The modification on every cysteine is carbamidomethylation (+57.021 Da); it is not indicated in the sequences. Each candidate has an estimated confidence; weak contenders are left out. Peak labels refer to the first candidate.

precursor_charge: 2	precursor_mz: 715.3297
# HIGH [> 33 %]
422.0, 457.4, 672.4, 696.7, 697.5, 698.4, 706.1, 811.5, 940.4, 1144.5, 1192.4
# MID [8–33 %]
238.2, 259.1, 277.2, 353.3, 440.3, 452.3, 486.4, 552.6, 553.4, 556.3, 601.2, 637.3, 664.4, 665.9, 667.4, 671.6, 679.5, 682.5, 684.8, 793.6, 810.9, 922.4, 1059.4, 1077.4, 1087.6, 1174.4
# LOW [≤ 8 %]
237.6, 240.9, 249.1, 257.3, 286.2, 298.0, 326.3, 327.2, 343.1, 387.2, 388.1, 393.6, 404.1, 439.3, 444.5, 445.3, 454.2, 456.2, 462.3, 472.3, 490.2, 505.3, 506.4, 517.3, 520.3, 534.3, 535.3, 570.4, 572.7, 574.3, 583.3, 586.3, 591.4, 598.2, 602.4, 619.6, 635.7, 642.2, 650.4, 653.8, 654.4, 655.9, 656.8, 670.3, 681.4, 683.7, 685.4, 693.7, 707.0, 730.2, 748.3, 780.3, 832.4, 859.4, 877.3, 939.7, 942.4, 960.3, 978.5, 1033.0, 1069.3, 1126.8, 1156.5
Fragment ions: 238.2 y2 +GR(+6), 353.3 y3 +D, 452.3 y4 +V, 553.4 y5 +T, 682.5 y6 +E, 811.5 y7 +E, 940.4 y8 +E, 1087.6 y9 +F, 1144.5 y10 +G, 637.3 y11^2 +E, 665.9 y12^2 +G, 286.2 b3 +VGE, 343.1 b4 +G, 490.2 b5 +F, 748.3 b7 +EE, 877.3 b8 +E, 978.5 b9 +T, 1077.4 b10 +V, 1192.4 b11 +D, 664.4 y6-18, 793.6 y7-18, 922.4 y8-18, 472.3 b5-18, 601.2 b6-18, 859.4 b8-18, 706.1 prec-18^2, 683.7 y6+i
Sequence: VGEGFEEETVDGR(+6) (confidence 99%)
Modifications: a heavy SILAC label on R13
Elemental formula: C53[13C]6H90N16O25
Intensity explained: 43%
Organism: Mus musculus

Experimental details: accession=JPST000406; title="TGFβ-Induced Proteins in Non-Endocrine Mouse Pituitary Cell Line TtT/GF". Sample species: Mus musculus. Experimental condition: strain: TtT/GF; material: cultured cells; silac mix: vehicle (light) and SB431542 TGFβ receptor I inhibitor (heavy); fraction: fraction 1. Protein digestion was performed with trypsin. Spectrometer: LTQ Orbitrap. The fragment scans are low resolution (about ±0.5 m/z).